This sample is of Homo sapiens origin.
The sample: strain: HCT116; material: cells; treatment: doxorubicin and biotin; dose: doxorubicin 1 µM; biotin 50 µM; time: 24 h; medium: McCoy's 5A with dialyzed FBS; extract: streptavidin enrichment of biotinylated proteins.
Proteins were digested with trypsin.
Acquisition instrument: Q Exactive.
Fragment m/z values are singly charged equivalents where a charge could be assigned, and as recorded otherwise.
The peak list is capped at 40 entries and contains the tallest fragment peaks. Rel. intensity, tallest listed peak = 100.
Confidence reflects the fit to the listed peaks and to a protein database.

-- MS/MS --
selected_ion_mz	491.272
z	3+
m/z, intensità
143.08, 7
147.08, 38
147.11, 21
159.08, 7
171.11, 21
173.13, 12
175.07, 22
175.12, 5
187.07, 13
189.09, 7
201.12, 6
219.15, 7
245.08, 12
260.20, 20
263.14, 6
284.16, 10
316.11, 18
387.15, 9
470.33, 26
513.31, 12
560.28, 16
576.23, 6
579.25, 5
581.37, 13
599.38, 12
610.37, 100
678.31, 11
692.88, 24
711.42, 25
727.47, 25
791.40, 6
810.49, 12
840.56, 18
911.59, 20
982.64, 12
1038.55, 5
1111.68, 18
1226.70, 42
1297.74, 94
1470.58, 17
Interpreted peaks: 147.11 y1; 260.20 y2; 470.33 y4; 599.38 y5; 727.47 y6; 840.56 y7; 911.59 y8; 982.64 y9; 1111.68 y10; 1226.70 y11; 1297.74 y12; 692.88 y13^2+; 175.07 b2; 581.37 y5-18; 147.08 a2; 143.08 AA internal; 159.08 SA internal; 187.07 AD internal; 245.08 DE internal; 316.11 ADE internal; 387.15 ADEA internal
Peptide candidates:
1) SSADEAALKEPIIK: 99%
Modified residues: none
Molecular formula: C64H110N16O23
Matched intensity: 62%
Bond coverage: 12 of 13
Protein: Methylcrotonoyl-CoA carboxylase beta chain, mitochondrial (MCCC2, Q9HCC0)
Species: Homo sapiens
Termini: one end was not made by the enzyme
Residues the ladder does not order: P11-I12